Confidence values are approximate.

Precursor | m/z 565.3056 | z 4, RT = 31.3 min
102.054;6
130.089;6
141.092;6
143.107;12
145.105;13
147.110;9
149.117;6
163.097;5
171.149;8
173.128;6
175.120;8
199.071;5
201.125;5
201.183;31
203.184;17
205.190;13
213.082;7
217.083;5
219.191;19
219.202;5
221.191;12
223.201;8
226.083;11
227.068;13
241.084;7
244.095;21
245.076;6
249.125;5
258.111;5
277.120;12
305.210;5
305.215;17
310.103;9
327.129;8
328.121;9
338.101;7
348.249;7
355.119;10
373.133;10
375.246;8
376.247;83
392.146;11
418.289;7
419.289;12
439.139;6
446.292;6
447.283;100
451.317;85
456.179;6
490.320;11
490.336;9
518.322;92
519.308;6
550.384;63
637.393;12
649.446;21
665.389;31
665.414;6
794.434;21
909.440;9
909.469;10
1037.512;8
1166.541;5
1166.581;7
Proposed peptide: [iTRAQ8plex]-AAAFEDQENETVVVK[iTRAQ8plex] 99%
PTMs: an iTRAQ 8-plex tag on the N-terminus and an iTRAQ 8-plex tag on K15
Molecular formula: C85[13C]14H160N24[15N]2O33
Precursor error: -5.2 ppm
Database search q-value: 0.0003
Protein match: Talin 1 (TLN1, A0ABI7X3Y4)
Measured neutral mass: 2257.193 Da
Identified fragments:
ion	m/z
imm(E)	102.054
ED-CO internal	217.083
ED internal	245.076
whole tag	305.210
a1	348.249
EDQ internal	373.133
b1	376.247
FED internal	392.146
a2	419.289
b2	447.283
y1	451.317
a3	490.336
b3	518.322
y2	550.384
a4	637.393
y3	649.446
b4	665.389
b5	794.434
b6	909.469
b7	1037.512

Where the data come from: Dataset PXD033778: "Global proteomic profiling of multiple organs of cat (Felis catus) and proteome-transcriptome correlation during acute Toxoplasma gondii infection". Sample: Felis catus. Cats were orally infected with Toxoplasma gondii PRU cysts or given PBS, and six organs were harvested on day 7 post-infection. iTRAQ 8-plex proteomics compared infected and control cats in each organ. Sample conditions: time: 7 days post-infection. Digestion enzyme: trypsin. Note that the instrument was TripleTOF 5600.